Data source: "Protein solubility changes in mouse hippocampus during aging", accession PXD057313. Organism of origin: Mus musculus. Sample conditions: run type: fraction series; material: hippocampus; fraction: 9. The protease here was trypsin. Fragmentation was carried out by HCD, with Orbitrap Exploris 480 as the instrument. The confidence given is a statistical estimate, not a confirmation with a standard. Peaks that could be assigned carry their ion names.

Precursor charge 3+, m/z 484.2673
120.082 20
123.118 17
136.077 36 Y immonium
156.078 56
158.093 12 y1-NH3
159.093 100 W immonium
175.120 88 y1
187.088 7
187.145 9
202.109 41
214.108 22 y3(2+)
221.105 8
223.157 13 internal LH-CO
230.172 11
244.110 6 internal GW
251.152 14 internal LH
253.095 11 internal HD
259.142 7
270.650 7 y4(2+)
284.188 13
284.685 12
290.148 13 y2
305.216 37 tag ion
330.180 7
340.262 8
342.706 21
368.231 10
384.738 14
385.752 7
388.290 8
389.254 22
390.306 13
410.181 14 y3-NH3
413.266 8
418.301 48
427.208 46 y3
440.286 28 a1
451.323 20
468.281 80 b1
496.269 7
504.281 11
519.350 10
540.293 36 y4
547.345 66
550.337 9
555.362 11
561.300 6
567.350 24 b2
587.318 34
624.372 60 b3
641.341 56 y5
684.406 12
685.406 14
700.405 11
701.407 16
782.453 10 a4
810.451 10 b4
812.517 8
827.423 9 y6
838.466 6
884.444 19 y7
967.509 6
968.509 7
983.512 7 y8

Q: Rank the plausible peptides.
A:
* [TMTpro]-YVGWTLHDR (prob. 99%)

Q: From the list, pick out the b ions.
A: b1, b2, b3 and b4.

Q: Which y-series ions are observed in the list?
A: y1, y2, y3, y4, y5, y6, y7 and y8.

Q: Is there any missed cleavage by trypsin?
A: Missed sites: 0.